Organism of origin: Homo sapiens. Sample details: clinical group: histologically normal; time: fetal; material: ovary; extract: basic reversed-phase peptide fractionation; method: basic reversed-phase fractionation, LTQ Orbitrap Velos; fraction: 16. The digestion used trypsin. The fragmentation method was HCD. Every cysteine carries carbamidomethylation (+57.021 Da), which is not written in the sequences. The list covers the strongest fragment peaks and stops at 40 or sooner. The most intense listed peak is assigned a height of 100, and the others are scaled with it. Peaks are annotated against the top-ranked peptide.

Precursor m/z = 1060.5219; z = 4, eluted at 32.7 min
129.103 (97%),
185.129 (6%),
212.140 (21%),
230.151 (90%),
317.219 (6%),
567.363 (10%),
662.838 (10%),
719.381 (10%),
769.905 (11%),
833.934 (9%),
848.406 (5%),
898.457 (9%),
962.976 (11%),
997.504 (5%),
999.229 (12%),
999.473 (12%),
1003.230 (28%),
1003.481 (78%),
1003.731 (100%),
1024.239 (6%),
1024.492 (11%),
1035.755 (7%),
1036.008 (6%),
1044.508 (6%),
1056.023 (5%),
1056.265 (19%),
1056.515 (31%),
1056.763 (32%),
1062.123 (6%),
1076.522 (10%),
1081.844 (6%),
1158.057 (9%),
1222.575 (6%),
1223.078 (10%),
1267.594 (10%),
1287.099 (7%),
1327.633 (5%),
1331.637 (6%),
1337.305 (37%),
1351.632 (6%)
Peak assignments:
317.219,y3 +AVK
567.363,y5 +HL
997.504,y8 +WED
1327.633,y11 +TND
1076.522,y18 2+
1158.057,y19 2+ +Y
1222.575,y20 2+ +E
1287.099,y21 2+ +E
1337.305,y33 3+
1003.230,y33 4+
230.151,b2 +TK
662.838,b11 2+
719.381,b12 2+ +I
769.905,b13 2+ +T
833.934,b14 2+ +Q
898.457,b15 2+ +E
962.976,b16 2+ +E
1044.508,b17 2+ +Y
129.103,y1-H2O
212.140,b2-H2O
1056.023,prec-H2O 4+
1056.265,prec-NH3 4+
1003.481,y33 4+ isotope
1003.731,y33 4+ 2nd isotope
1056.515,prec-NH3 4+ isotope
1056.763,prec-NH3 4+ 2nd isotope
1223.078,y20 2+ isotope
Sequence: TKPIWTRNPDDITQEEYGEFYKSLTNDWEDHLAVK
Confidence: 0.90
Modified residues: none
Elemental formula: C191H280N48O62
Mass error: +8.3 ppm
Explained intensity: 87%
Observed mass: 4238.058 Da